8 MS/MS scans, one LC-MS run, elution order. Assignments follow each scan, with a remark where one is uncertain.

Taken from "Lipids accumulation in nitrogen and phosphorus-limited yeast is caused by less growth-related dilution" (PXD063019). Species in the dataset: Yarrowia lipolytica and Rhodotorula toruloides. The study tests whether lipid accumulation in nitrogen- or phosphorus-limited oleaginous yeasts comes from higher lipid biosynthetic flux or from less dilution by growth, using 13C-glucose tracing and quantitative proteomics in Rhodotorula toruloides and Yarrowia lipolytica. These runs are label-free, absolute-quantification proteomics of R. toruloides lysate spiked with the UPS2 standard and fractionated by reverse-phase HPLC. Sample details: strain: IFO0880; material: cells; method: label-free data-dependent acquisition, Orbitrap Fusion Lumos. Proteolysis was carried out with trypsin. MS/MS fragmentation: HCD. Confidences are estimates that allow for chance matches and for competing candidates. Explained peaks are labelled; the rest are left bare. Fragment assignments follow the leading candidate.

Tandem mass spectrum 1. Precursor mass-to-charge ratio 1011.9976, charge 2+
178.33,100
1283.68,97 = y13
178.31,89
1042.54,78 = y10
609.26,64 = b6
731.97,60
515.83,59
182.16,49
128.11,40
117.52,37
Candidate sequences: {"HEAAEAMGAIGSEEALPALR": "60%", "something unlisted": "40%"}
Neutral mass: 2021.981 Da

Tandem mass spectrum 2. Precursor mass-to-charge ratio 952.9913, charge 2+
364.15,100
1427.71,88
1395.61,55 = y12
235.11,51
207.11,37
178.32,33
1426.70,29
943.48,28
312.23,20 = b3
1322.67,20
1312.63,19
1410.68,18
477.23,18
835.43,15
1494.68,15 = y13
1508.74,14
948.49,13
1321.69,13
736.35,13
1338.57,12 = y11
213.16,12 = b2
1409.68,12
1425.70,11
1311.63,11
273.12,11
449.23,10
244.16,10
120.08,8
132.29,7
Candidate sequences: {"LVVVVGPC[+125.0477]SIHDVDEAK": "90%"}
Calculated mass: 1903.9713 Da | Error: -1.7 ppm | Neutral mass: 1903.968 Da

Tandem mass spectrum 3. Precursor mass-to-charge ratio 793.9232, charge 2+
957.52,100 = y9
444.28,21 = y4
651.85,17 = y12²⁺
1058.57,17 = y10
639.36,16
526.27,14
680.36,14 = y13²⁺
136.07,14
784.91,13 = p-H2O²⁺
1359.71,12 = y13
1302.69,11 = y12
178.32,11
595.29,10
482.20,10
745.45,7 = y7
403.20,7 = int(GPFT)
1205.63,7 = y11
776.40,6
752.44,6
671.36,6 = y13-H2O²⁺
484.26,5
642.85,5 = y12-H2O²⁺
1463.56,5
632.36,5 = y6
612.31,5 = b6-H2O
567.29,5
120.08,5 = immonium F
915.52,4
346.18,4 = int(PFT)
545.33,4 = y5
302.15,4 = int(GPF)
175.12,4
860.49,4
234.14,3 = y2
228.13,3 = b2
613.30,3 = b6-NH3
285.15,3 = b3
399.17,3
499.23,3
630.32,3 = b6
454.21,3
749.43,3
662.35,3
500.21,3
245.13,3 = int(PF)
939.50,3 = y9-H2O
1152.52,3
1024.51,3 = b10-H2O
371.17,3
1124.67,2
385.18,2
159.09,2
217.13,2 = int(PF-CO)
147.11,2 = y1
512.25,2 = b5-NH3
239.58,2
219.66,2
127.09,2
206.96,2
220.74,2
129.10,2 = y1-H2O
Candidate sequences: {"LNGPFTPDLSTPLSK": "99%"}
Calculated mass: 1585.8352 Da | Error: -2.1 ppm | Neutral mass: 1585.832 Da

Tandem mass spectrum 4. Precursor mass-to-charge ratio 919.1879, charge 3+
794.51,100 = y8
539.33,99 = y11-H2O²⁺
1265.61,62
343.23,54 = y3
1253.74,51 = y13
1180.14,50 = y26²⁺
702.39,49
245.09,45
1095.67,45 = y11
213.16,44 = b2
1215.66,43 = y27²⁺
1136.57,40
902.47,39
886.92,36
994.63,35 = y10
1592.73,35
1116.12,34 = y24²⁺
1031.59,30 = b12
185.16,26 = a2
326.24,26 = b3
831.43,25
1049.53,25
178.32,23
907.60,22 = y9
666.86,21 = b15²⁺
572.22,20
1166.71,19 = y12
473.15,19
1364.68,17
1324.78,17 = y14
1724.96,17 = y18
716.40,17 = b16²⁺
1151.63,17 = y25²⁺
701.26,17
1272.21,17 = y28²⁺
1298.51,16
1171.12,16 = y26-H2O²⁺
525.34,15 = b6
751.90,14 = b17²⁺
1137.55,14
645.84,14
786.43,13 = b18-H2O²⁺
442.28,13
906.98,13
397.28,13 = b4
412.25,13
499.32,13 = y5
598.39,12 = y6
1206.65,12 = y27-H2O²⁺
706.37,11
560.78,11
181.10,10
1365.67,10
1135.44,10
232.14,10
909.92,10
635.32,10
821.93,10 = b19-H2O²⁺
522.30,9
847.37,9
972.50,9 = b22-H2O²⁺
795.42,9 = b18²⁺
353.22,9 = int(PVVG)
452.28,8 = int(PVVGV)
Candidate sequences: {"VIIAGAGGAAHLPGM[+15.9949]VASATSLPVVGVPVK": "99%"}
Calculated mass: 2754.5466 Da | Error: -1.7 ppm | Neutral mass: 2754.542 Da

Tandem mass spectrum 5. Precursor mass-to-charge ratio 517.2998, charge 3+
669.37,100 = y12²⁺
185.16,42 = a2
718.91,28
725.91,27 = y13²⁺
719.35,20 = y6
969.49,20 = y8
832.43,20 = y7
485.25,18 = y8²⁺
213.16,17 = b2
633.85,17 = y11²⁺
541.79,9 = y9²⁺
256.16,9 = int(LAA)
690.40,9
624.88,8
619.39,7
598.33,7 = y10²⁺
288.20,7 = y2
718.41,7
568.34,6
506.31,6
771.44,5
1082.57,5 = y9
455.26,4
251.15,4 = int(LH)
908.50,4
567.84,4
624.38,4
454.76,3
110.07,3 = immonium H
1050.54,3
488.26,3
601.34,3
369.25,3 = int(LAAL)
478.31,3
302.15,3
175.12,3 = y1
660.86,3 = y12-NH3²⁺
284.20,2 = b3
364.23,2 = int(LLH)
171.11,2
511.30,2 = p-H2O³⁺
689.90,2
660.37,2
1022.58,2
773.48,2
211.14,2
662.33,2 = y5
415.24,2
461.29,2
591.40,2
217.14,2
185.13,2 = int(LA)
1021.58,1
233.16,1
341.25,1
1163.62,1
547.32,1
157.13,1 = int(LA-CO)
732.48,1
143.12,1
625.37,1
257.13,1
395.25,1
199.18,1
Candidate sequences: {"VLAALLHLGNMEIR": "99%"}
Calculated mass: 1548.8810 Da | Error: -2.2 ppm | Neutral mass: 1548.878 Da
Likely also present: LGMILLHGLLGQQR, 3+, precursor 516.97. Ions: 171.11 b2 | 302.15 b3 | 415.24 b4 | 488.26 y4 | 601.34 y5 | 771.44 y7 | 908.50 y8

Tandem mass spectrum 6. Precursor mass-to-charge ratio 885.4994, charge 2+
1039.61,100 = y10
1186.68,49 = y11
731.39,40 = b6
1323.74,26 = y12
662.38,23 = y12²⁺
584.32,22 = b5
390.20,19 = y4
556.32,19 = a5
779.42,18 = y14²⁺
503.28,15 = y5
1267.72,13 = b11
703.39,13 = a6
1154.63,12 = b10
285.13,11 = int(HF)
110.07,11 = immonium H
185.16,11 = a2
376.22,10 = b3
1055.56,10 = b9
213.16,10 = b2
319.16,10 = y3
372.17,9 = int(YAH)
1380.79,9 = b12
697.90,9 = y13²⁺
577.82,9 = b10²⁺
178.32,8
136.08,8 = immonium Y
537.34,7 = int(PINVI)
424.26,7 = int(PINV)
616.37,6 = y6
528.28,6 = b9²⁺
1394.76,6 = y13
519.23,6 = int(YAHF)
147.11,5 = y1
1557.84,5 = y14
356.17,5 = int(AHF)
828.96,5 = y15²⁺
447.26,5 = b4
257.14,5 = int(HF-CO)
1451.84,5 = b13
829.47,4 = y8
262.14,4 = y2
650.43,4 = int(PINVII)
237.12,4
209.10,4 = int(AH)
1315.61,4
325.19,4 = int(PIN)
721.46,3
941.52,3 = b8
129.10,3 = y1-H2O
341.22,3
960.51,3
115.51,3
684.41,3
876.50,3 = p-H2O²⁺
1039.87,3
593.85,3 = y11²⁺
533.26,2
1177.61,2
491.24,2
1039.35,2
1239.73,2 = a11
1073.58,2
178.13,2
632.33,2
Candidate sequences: {"LVYAHFPINVIIAGDK": "99%"}
Calculated mass: 1768.9876 Da | Error: -1.9 ppm | Neutral mass: 1768.984 Da

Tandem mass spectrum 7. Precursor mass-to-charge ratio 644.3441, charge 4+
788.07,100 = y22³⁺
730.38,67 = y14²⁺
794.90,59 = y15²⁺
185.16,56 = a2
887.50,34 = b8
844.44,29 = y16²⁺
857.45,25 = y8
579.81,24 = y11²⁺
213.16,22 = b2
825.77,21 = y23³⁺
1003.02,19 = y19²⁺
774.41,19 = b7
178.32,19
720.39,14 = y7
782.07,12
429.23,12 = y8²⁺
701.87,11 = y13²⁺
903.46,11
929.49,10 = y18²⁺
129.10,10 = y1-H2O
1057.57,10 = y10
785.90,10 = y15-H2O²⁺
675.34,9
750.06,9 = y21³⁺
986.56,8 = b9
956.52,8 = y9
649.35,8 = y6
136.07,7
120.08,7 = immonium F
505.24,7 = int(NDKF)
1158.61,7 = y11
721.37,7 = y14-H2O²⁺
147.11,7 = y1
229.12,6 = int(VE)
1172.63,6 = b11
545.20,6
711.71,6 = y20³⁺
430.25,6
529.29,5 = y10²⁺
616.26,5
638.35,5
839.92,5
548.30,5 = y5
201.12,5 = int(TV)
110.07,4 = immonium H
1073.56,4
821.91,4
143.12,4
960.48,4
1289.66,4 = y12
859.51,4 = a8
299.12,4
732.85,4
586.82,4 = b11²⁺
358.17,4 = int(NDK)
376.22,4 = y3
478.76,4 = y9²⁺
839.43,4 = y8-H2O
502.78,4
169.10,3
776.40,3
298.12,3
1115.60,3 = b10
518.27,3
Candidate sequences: {"VINDKFGIVEGLMTTVHATTATQK": "99%"}
Calculated mass: 2573.3523 Da | Error: -2.0 ppm | Neutral mass: 2573.347 Da

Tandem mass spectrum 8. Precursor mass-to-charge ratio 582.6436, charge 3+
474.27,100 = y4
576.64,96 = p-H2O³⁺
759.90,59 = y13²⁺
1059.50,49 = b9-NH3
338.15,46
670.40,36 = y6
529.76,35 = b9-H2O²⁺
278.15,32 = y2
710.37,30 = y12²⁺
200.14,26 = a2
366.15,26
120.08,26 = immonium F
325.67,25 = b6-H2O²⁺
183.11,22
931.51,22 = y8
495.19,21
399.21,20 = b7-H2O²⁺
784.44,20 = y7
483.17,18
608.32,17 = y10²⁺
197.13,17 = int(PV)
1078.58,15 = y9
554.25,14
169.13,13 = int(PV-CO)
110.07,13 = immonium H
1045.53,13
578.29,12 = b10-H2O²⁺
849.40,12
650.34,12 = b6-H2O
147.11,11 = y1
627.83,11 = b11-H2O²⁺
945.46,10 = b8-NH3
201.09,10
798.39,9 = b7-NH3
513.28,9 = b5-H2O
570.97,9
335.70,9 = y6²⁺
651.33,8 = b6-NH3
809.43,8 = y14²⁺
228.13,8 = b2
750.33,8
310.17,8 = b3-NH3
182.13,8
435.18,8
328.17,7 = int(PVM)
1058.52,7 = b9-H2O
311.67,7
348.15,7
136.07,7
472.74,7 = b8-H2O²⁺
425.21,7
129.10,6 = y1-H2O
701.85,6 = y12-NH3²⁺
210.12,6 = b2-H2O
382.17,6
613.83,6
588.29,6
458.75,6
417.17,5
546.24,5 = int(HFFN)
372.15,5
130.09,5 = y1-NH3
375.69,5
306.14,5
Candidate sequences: {"QVVGFHFFNPVPVMK": "99%"}
Calculated mass: 1744.9123 Da | Error: -1.9 ppm | Neutral mass: 1744.909 Da